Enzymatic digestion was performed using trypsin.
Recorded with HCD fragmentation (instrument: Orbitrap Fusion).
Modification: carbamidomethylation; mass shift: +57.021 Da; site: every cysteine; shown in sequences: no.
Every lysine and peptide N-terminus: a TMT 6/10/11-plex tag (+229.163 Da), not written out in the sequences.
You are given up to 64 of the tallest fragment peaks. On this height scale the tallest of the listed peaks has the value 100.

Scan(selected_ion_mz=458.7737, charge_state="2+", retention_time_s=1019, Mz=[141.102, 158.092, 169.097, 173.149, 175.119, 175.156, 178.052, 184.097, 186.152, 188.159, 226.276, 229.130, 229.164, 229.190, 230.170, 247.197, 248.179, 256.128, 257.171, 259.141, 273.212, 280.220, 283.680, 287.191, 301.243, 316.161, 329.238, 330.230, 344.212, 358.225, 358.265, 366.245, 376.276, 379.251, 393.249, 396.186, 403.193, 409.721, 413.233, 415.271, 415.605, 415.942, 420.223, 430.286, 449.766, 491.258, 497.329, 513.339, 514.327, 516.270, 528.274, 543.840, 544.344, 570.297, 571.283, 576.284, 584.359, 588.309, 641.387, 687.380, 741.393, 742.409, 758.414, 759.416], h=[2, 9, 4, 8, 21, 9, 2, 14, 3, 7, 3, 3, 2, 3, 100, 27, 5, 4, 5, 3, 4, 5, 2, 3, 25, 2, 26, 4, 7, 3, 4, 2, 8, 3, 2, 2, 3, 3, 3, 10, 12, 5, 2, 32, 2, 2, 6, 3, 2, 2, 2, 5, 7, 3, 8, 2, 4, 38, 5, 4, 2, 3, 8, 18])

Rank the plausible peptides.
VPASGTR [99%]

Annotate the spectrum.
158.092 = y1-NH3; 175.119 = y1; 230.170 = tag ion; 256.128 = int(PAS); 259.141 = y2-NH3; 301.243 = a1; 316.161 = y3-NH3; 329.238 = b1; 403.193 = y4-NH3; 420.223 = y4; 449.766 = parent-H2O++; 491.258 = y5; 497.329 = b3; 570.297 = y6-H2O; 571.283 = y6-NH3; 584.359 = b4; 588.309 = y6; 641.387 = b5